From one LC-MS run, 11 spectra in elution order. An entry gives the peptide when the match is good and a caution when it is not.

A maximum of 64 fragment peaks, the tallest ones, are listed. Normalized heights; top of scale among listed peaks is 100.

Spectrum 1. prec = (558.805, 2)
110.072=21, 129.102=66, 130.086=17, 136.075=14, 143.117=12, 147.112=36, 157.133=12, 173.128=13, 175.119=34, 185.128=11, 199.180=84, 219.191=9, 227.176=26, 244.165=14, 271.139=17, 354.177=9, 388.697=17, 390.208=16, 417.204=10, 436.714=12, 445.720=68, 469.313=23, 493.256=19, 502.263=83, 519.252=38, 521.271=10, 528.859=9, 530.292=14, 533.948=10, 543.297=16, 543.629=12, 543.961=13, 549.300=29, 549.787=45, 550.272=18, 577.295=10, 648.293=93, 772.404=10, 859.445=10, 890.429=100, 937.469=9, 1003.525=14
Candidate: ILK[GG]EESQR (prob. 90%)
Peak labels:
y1 175.119
y3 390.208
y4 519.252
y5 648.293
y6 890.429
y6++ 445.720
y7 1003.525
y7++ 502.263
b2 227.176
b3 469.313
y6-H2O++ 436.714
y7-H2O++ 493.256
a2 199.180

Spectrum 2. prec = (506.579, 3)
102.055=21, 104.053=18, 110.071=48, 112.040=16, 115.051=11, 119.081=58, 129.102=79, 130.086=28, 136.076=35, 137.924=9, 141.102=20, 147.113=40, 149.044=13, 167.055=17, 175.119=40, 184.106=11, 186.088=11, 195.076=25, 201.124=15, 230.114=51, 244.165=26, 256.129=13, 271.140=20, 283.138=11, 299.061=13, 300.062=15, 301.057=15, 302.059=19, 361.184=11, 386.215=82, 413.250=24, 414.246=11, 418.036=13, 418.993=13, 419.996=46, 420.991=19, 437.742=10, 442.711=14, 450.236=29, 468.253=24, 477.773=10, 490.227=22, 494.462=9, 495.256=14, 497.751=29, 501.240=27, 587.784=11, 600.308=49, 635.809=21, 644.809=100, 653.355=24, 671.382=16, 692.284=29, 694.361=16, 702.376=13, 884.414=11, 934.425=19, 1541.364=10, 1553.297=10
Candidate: TQPGTVK[GG]SDEGER (prob. 85%) or another sequence or form (prob. 15%)
Peak labels:
y1 175.119
y3 361.184
y4 490.227
y6 692.284
y7 934.425
y11++ 644.809
b2 230.114
y11-H2O++ 635.809
int PGT 256.129
int QPG 283.138
imm. E 102.055

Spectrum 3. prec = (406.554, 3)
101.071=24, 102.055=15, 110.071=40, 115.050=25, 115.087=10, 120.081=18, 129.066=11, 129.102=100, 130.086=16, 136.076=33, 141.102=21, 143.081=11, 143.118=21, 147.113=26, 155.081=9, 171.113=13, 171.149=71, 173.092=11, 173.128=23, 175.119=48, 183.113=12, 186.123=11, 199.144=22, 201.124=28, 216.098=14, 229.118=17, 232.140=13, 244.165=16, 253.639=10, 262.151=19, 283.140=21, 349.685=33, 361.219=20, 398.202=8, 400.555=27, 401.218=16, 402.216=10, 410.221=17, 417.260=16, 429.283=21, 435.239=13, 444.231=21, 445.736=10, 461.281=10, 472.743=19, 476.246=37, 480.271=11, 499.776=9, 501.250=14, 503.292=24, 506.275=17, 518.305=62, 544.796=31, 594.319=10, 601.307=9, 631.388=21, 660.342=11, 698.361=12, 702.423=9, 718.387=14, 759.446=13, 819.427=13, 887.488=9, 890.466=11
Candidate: VVEATK[GG]DVSR (prob. 99%)
Peak labels:
y1 175.119
y2 262.151
y3 361.219
y4 476.246
y5 718.387
y6 819.427
y6++ 410.221
y7 890.466
y7++ 445.736
b2 199.144
y6-H2O++ 401.218
y8-H2O++ 501.250
a2 171.149
p-H2O+++ 400.555
imm. E 102.055

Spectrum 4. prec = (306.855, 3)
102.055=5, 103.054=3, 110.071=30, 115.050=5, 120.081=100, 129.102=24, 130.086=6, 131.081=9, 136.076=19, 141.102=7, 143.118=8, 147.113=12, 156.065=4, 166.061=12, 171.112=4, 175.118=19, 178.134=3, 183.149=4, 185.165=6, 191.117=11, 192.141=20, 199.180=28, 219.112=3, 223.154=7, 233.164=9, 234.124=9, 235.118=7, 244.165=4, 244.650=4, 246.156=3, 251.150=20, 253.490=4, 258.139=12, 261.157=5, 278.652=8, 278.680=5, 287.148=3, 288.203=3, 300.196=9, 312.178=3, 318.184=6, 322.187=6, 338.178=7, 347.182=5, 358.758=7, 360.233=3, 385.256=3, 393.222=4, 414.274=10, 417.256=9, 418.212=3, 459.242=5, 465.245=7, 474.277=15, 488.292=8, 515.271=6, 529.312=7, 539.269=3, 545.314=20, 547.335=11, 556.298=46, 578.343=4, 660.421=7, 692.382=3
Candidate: ILNFQKR (prob. 35%) or another sequence or form (prob. 65%)
Peak labels:
y1 175.118
y4 578.343
y5 692.382
b4 488.292
y5-NH3++ 338.178
a2 199.180
imm. F 120.081

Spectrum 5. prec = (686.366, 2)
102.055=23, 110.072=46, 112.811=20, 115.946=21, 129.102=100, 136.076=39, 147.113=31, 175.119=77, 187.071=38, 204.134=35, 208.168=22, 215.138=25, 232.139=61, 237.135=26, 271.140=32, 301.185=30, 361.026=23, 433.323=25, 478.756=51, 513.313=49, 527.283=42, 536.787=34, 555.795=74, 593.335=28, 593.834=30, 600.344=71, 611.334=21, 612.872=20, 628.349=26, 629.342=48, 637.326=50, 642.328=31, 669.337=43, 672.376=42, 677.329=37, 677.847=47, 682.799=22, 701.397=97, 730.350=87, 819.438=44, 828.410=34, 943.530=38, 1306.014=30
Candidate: GELEK[GG]TSPALGR (prob. 99%)
Peak labels:
y1 175.119
y2 232.139
y5 513.313
y6 600.344
y7 701.397
y8 943.530
y9++ 536.787
y10++ 593.335
b2 187.071
p-NH3++ 677.847
imm. E 102.055
y10++ M+1 593.834

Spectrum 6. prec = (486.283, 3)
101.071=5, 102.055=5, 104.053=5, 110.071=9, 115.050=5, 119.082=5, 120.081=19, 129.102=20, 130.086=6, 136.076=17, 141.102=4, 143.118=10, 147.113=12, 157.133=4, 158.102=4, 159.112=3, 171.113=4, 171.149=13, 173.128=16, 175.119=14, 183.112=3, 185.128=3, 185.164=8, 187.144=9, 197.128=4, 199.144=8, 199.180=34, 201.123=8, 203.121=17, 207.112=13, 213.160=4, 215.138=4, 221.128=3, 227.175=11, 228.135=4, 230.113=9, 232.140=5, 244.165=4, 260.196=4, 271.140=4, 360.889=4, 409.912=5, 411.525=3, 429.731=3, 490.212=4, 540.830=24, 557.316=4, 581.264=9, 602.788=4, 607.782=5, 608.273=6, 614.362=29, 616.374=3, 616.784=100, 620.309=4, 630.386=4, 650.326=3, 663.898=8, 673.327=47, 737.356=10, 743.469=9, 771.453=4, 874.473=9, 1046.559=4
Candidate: VVVLTAEEVQK[GG]K (prob. 90%)
Peak labels:
y1 147.113
y4 616.374
y6 874.473
y8 1046.559
b2 199.144
y1-H2O 129.102
y1-NH3 130.086
a2 171.149
imm. Q 101.071
imm. E 102.055

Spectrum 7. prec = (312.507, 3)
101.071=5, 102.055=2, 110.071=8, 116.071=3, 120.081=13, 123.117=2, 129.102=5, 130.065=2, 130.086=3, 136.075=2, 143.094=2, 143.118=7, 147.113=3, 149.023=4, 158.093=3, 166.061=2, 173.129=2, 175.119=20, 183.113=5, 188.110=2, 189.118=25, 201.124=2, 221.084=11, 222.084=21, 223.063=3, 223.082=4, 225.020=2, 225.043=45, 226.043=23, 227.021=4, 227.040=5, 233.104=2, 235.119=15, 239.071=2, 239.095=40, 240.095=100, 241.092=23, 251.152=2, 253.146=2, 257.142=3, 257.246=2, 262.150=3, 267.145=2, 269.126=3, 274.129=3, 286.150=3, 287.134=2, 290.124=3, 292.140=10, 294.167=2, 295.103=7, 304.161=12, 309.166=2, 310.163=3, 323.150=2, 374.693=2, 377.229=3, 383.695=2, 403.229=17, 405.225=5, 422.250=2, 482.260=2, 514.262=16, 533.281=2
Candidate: unassigned

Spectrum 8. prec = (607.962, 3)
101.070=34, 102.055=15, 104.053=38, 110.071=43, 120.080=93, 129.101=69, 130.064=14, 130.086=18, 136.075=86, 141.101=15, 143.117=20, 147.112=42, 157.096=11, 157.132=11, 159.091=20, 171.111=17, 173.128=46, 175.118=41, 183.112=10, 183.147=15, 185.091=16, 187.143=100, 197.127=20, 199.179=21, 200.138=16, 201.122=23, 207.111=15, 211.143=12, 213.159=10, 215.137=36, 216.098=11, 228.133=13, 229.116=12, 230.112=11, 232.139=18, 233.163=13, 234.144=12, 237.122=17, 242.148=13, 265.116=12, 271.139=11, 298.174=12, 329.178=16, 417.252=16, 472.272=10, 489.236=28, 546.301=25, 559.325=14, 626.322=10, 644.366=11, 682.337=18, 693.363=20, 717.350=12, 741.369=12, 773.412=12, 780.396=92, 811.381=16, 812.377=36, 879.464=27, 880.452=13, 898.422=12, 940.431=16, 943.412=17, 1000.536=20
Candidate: SPLIDGDNMVSFEK[GG]R (prob. 95%)
Peak labels:
y1 175.118
y2 417.252
y3 546.301
y4 693.363
y5 780.396
y6 879.464
b2 185.091
b3 298.174
b8 812.377
b9 943.412
a2 157.096
imm. E 102.055
imm. M 104.053
imm. F 120.080

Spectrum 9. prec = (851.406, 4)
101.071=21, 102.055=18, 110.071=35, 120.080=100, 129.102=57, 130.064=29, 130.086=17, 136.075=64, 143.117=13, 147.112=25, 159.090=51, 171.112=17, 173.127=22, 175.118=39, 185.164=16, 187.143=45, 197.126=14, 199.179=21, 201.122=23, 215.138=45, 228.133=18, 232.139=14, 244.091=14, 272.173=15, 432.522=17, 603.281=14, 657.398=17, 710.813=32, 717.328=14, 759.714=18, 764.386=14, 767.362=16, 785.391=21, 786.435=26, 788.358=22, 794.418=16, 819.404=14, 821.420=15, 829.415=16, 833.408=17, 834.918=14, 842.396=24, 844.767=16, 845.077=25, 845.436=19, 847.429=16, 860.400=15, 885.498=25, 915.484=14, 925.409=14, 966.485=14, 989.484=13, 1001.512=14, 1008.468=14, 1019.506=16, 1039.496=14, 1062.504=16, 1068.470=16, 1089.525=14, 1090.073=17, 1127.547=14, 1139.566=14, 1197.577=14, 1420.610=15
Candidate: LSDLTALHASSEEVTEWIGK[GG]DAM[Oxidation]ANANDAGR (prob. 90%)
Peak labels:
y1 175.118
y2 232.139
y6 603.281
y7 717.328
y8 788.358
y13 1420.610
y13++ 710.813
y14++ 767.362
y15++ 860.400
b2 201.122
b16++ 842.396
b16-H2O++ 833.408
a2 173.127
int DAG 244.091
imm. E 102.055
imm. H 110.071
imm. W 159.090

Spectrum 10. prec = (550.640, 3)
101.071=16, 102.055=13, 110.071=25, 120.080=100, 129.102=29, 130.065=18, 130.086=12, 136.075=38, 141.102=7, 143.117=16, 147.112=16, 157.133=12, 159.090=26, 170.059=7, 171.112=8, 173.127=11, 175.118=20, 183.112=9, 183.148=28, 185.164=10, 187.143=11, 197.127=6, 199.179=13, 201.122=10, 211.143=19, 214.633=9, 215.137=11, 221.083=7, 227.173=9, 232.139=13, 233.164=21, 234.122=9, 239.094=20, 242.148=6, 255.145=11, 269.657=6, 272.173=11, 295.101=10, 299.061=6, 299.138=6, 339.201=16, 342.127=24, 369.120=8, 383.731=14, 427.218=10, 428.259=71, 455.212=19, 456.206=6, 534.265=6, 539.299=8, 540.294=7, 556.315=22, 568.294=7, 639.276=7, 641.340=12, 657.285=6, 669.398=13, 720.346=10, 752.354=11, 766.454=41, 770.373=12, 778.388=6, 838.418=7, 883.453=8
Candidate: none found

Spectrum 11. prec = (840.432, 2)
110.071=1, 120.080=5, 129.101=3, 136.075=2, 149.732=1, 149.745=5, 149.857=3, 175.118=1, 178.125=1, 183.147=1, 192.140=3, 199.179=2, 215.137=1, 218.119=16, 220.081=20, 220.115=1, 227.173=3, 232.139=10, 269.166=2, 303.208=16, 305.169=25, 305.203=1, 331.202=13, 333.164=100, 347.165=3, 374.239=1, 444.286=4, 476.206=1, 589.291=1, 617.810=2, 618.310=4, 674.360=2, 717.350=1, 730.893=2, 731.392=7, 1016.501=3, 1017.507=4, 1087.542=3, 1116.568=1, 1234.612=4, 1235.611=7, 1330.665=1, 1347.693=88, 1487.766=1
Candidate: unknown

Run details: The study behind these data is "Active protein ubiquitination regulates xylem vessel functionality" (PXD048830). The specimen is from Arabidopsis thaliana. Sample conditions: material: seedling; treatment: dexamethasone (DEX); dose: 10 uM; time: 6 h; medium: Murashige and Skoog medium; extract: ubiquitin remnant (K-ε-GG) peptide immunoprecipitation. Digestion of the proteins employed trypsin. Measured on Q Exactive Plus (HCD).